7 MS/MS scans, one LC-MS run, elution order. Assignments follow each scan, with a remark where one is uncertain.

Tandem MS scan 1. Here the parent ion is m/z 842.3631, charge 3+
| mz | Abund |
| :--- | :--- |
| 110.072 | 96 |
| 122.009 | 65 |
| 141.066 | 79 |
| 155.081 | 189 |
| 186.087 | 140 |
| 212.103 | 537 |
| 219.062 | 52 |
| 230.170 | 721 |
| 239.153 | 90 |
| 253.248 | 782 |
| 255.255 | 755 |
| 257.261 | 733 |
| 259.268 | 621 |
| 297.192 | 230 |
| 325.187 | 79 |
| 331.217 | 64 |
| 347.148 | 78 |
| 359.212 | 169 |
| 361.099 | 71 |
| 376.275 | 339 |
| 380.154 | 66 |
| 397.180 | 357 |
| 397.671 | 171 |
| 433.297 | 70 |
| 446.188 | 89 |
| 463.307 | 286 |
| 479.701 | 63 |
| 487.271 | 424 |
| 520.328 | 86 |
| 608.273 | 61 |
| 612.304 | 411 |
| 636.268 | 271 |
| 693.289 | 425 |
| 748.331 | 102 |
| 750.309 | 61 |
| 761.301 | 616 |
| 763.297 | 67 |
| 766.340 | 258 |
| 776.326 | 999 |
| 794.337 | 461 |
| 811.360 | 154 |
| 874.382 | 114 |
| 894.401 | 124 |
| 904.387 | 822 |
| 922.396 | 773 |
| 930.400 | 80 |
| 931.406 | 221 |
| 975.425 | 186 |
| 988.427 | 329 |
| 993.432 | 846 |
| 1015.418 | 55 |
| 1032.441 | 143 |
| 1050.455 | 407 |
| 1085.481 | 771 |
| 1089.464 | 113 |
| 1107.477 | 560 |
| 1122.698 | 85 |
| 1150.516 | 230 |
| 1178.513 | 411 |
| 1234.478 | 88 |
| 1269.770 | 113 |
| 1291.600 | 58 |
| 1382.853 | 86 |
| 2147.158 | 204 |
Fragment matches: 376.275 [y1], 463.307 [y2], 612.304 [y3], 761.301 [y4], 874.382 [y5], 931.406 [y6], 988.427 [y7], 1085.481 [y8], 1234.478 [y9], 359.212 [b1], 487.271 [b2], 636.268 [b3], 693.289 [b4], 794.337 [b5], 922.396 [b6], 993.432 [b7], 1050.455 [b8], 1107.477 [b9], 1178.513 [b10], 1291.600 [b11], 776.326 [b5-H2O], 904.387 [b6-H2O], 975.425 [b7-H2O], 1032.441 [b8-H2O], 1089.464 [b9-H2O], 331.217 [a1], 608.273 [a3], 766.340 [a5], 894.401 [a6], 1150.516 [a10], 155.081 [int. PG], 186.087 [int. AGG], 212.103 [int. PGG], 325.187 [int. PGGL], 361.099 [int. C[+45.9877]PGG], 230.170 [intact tag]
Sequences that fit: {"[+229.1629]-EQC[+45.9877]GTQAGGALC[+45.9877]PGGLC[+45.9877]C[+45.9877]SK[+229.1629]": "90%"}

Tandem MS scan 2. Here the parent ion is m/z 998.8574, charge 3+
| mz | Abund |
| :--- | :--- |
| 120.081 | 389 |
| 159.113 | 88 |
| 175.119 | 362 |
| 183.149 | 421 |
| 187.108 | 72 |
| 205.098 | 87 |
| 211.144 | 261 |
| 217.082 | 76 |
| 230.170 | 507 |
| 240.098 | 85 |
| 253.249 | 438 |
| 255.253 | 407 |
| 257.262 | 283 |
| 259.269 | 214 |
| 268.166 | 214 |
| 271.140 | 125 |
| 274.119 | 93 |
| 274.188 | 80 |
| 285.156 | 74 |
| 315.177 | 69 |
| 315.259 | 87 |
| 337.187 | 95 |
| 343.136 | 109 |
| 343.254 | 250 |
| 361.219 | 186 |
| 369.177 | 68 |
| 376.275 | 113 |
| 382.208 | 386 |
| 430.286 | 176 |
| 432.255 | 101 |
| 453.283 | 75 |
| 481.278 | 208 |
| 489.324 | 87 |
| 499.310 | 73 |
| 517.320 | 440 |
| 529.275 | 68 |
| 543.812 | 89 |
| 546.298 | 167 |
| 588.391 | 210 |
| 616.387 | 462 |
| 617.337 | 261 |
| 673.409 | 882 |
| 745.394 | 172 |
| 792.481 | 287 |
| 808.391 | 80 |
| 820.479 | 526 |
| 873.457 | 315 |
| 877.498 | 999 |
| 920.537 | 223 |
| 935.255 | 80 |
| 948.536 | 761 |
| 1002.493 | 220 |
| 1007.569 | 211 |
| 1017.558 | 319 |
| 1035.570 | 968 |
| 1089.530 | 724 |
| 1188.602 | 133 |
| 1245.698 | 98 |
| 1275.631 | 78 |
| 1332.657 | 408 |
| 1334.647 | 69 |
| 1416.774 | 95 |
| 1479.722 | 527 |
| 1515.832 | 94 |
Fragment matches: 175.119 [y1], 274.188 [y2], 361.219 [y3], 432.255 [y4], 546.298 [y5], 617.337 [y6], 745.394 [y7], 873.457 [y8], 1002.493 [y9], 1089.530 [y10], 1188.602 [y11], 1275.631 [y12], 1332.657 [y13], 1479.722 [y14], 343.254 [b1], 430.286 [b2], 517.320 [b3], 616.387 [b4], 673.409 [b5], 820.479 [b6], 877.498 [b7], 948.536 [b8], 1035.570 [b9], 1245.698 [b11], 1416.774 [b13], 1515.832 [b14], 529.275 [y5-NH3], 499.310 [b3-H2O], 1017.558 [b9-H2O], 315.259 [a1], 489.324 [a3], 588.391 [a4], 792.481 [a6], 920.537 [a8], 1007.569 [a9], 159.113 [int. SV-CO], 183.149 [int. PL-CO], 187.108 [int. SV], 205.098 [int. GF], 211.144 [int. PL], 217.082 [int. SE], 268.166 [int. PLG], 271.140 [int. GNV], 285.156 [int. LGN], 382.208 [int. PLGN], 481.278 [int. PLGNV], 120.081 [imm. F], 230.170 [intact tag]
Sequences that fit: {"[TMT6plex]-LSSVGFGASPLGNVFGSVSEQQANASVR": "75%"}

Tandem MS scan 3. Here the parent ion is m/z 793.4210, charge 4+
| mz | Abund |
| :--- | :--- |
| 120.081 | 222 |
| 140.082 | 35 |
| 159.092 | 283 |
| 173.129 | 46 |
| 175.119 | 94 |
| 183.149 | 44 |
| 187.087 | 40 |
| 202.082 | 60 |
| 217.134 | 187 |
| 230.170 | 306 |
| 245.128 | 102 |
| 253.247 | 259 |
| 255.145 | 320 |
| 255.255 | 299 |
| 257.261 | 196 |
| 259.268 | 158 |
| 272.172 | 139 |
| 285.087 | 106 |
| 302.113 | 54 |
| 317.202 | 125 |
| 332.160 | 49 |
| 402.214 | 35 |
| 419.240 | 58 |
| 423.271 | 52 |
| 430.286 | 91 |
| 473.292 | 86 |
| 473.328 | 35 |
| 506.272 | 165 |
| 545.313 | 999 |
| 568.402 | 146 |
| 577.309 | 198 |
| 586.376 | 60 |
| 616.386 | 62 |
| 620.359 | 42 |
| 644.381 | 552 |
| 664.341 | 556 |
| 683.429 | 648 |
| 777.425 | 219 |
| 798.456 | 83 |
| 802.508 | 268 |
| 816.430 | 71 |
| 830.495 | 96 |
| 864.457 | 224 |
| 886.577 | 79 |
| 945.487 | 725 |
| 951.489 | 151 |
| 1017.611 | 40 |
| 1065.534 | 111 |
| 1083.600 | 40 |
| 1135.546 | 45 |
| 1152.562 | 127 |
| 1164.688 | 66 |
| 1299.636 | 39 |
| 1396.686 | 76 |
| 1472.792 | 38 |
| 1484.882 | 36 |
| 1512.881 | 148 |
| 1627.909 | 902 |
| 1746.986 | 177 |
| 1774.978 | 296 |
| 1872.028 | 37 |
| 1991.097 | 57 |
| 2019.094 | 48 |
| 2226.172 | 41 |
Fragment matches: 175.119 [y1], 272.172 [y2], 419.240 [y3], 506.272 [y4], 577.309 [y5], 664.341 [y6], 777.425 [y7], 864.457 [y8], 951.489 [y9], 1065.534 [y10], 1152.562 [y11], 1299.636 [y12], 1396.686 [y13], 2226.172 [y18], 317.202 [b1], 430.286 [b2], 545.313 [b3], 644.381 [b4], 945.487 [b6], 1512.881 [b9], 1627.909 [b10], 1774.978 [b11], 1872.028 [b12], 2019.094 [b13], 255.145 [y2-NH3], 402.214 [y3-NH3], 245.128 [y4-NH3^2+], 1135.546 [y11-NH3], 616.386 [a4], 1484.882 [a9], 1746.986 [a11], 1991.097 [a13], 202.082 [int. SN], 302.113 [int. WD], 332.160 [int. PFS], 473.292 [int. K[TMT6plex]D], 568.402 [int. PLK[TMT6plex]], 586.376 [int. LK[TMT6plex]D], 620.359 [int. K[TMT6plex]DF], 683.429 [int. DPLK[TMT6plex]], 830.495 [int. PLK[TMT6plex]DF], 120.081 [imm. F], 159.092 [imm. W], 230.170 [intact tag]
Sequences that fit: {"[TMT6plex]-SLDVWDPLK[TMT6plex]DFPFSNSSLSASFPR": "99%"}

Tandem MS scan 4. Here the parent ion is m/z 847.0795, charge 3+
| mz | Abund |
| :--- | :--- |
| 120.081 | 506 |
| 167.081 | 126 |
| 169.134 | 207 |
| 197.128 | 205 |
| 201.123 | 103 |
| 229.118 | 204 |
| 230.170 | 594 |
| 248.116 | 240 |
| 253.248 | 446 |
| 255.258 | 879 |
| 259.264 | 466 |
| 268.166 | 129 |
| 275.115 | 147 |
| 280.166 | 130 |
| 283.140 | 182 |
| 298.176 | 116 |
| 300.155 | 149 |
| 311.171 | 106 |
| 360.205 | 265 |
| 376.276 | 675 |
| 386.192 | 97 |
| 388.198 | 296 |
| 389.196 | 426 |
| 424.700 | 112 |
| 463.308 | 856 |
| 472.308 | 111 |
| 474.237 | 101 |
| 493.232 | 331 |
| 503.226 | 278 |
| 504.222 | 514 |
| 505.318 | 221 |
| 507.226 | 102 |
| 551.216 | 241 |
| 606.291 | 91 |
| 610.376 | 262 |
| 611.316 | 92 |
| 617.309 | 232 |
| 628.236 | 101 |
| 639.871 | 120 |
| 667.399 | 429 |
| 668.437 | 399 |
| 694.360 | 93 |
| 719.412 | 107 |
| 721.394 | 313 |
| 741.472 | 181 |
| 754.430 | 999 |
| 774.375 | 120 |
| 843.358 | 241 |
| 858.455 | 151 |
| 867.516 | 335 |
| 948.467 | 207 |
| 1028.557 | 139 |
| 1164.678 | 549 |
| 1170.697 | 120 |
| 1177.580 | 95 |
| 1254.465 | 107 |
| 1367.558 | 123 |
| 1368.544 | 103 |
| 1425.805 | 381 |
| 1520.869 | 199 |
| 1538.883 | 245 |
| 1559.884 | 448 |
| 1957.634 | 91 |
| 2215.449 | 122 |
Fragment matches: 617.309 [y10^2+], 507.226 [y3-NH3], 694.360 [y12-H2O^2+], 230.170 [intact tag]
Sequences that fit: {"[TMT6plex]-M[Oxidation]EPPASSSTATAPSNPRSYWR selected as M+1": "25%", "[TMT6plex]-GAC[Methylthio]VQNVLDSVMSALLEDQNR selected as M+2": "20%", "[TMT6plex]-GAC[Methylthio]VQN[Deamidated]VLDSVMSALLEDQNR selected as M+1": "10%"}

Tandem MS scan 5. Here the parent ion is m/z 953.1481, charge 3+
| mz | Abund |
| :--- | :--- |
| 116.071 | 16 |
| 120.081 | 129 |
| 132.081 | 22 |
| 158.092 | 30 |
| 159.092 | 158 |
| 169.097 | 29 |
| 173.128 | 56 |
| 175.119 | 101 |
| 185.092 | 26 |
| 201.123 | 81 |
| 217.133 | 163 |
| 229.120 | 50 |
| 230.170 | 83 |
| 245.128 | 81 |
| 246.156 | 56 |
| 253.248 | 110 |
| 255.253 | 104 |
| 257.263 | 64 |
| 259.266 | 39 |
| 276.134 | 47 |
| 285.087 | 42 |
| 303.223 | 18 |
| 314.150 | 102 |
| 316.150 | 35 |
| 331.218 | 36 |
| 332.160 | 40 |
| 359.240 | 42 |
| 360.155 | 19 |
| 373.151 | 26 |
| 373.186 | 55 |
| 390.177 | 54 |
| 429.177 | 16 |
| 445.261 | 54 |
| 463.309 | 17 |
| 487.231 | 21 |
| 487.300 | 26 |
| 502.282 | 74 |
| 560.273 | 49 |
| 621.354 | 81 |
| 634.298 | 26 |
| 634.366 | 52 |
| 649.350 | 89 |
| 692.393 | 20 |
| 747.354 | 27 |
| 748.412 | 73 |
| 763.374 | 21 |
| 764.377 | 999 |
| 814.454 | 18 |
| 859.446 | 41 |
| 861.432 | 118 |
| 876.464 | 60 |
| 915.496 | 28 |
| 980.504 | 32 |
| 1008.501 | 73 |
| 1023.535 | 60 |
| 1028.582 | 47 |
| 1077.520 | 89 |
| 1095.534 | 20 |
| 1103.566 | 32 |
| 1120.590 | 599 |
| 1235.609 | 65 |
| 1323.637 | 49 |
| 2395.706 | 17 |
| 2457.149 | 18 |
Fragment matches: 175.119 [y1], 246.156 [y2], 359.240 [y3], 487.300 [y4], 634.366 [y5], 748.412 [y6], 876.464 [y7], 1023.535 [y8], 1120.590 [y9], 1235.609 [y10], 331.218 [b1], 445.261 [b2], 502.282 [b3], 649.350 [b4], 764.377 [b5], 861.432 [b6], 1008.501 [b7], 1095.534 [b8], 1323.637 [b10], 158.092 [y1-NH3], 859.446 [y7-NH3], 1103.566 [y9-NH3], 747.354 [b5-NH3], 1077.520 [b8-H2O], 303.223 [a1], 621.354 [a4], 980.504 [a7], 173.128 [int. SL-CO], 201.123 [int. SL], 217.133 [int. PF-CO], 229.120 [int. LD], 245.128 [int. PF], 276.134 [int. FQ], 314.150 [int. PFS-H2O], 316.150 [int. SLD], 332.160 [int. PFS], 360.155 [int. FDP], 373.186 [int. PFQ], 390.177 [int. FQN], 487.231 [int. PFQN], 560.273 [int. PFSLD], 634.298 [int. PFQNF], 120.081 [imm. F], 159.092 [imm. W], 230.170 [intact tag]
Sequences that fit: {"[TMT6plex]-TNGFDPFSLDLWDPFQNFQLAR": "75%"}

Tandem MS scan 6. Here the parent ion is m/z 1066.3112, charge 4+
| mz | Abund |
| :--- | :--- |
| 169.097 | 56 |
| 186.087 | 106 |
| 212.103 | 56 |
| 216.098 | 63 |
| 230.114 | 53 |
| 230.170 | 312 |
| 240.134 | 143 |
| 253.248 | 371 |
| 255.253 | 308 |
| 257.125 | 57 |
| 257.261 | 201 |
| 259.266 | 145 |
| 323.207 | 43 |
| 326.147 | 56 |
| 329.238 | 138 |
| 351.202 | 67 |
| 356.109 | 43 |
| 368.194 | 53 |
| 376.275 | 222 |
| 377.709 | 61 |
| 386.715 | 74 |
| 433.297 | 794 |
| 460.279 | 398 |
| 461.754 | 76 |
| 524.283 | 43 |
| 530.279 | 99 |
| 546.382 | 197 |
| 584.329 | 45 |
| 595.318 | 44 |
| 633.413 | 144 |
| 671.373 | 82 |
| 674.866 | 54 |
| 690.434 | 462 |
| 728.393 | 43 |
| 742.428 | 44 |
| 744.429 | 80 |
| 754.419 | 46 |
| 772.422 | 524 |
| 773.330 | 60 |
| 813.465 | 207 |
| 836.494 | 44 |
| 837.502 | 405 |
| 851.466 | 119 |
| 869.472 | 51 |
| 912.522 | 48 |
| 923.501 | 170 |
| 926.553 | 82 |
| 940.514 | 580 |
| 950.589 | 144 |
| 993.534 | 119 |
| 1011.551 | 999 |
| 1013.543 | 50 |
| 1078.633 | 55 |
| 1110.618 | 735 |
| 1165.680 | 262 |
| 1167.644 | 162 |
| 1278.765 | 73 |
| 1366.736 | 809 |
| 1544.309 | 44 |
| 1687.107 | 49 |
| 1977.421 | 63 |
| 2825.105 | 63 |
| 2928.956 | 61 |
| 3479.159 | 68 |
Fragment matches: 376.275 [y1], 433.297 [y2], 546.382 [y3], 633.413 [y4], 690.434 [y5], 837.502 [y6], 950.589 [y7], 1165.680 [y9], 1278.765 [y10], 329.238 [b1], 460.279 [b2], 671.373 [b4], 772.422 [b5], 869.472 [b6], 940.514 [b7], 1011.551 [b8], 1110.618 [b9], 1167.644 [b10], 1366.736 [b12], 754.419 [b5-H2O], 851.466 [b6-H2O], 993.534 [b8-H2O], 744.429 [a5], 912.522 [a7], 169.097 [int. PA], 186.087 [int. GQ], 212.103 [int. PN], 216.098 [int. NT], 230.114 [int. AAS], 240.134 [int. PAA], 257.125 [int. GQA], 524.283 [int. PAAVGQ], 230.170 [intact tag]
Sequences that fit: {"[TMT6plex]-VMPNTPAAVGQAASVMSLGGAATEEDANLISQLFGSIGK[TMT6plex] selected as M+1": "65%", "[TMT6plex]-VMPNTPAAVGQAASVMSLGGAATEEDAN[Deamidated]LISQLFGSIGK[TMT6plex]": "30%"}
The 1 Da shift has two readings: isotope or deamidation.

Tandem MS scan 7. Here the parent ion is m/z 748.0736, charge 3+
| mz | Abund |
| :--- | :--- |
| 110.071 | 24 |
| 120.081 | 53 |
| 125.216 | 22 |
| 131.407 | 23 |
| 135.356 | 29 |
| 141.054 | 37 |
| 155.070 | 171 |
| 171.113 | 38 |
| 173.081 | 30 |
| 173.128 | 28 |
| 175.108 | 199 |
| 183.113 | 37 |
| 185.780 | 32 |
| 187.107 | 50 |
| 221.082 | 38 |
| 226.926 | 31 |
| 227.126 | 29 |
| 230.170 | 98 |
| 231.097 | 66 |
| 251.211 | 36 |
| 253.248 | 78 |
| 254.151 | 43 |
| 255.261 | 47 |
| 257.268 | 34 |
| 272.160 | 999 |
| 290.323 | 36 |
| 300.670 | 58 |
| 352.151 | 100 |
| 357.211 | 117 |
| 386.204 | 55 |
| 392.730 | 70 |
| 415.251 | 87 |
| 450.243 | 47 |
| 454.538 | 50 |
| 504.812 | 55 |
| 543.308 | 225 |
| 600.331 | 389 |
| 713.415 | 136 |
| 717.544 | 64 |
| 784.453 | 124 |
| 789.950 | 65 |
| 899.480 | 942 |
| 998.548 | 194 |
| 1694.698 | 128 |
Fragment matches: 543.308 [b4], 600.331 [b5], 713.415 [b6], 784.453 [b7], 171.113 [y2-H2O], 998.548 [b9-H2O], 120.081 [imm. F], 230.170 [intact tag]
Sequences that fit: {"[TMT6plex]-GAANGIAMTMMSIFK[TMT6plex]AIG": "60%"}

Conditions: The sample under study is from Lathyrus oleraceus subsp. oleraceus. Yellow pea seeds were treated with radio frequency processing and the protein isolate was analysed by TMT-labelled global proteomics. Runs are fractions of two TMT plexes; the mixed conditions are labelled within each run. Enzyme: trypsin. The instrument used was Q Exactive.